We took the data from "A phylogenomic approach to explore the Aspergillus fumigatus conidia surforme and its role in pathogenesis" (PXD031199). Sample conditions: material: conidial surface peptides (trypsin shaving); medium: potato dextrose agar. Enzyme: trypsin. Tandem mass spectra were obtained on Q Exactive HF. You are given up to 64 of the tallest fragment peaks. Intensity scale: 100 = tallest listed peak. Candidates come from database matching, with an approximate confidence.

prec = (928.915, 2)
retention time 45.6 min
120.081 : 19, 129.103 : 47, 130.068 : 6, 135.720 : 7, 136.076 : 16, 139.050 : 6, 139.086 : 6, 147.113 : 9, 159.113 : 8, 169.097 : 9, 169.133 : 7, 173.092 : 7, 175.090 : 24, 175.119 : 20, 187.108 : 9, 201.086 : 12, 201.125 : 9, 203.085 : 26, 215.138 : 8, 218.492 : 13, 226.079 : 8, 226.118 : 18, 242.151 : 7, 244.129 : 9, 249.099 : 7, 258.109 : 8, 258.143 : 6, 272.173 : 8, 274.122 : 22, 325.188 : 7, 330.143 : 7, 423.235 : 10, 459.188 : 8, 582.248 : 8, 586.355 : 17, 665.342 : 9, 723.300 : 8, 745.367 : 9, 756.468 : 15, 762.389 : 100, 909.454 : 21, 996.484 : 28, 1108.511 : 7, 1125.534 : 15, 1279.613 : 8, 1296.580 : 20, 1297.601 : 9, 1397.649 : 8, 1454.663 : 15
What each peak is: y1+ +R (175.119) | y3+ +TF (423.235) | y6+ +GNA (665.342) | y7+ +P (762.389) | y8+ +F (909.454) | y9+ +S (996.484) | y10+ +E (1125.534) | y12+ +GN (1296.580) | y13+ +T (1397.649) | y14+ +G (1454.663) | b2+ +MA (203.085) | b3+ +A (274.122) | y7-NH3+ (745.367) | y10-NH3+ (1108.511) | a2+ (175.090) | int AT (173.092) | int AE (201.086) | int AEG (258.109) | int GTGN (330.143) | imm F (120.081)
Matches: {"MAAEGTGNESFPGNATFR": 0.99}
Modified residues: none
Molecular formula: C78H117N23O28S
Calculated monoisotopic mass: 1855.8159 Da
Bond coverage: 12 of 17
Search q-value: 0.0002
Protein match: PX domain protein (AFUA_3G08020, Q4WX29)
Protein positions: 819-836
Observed mass: 1855.815 Da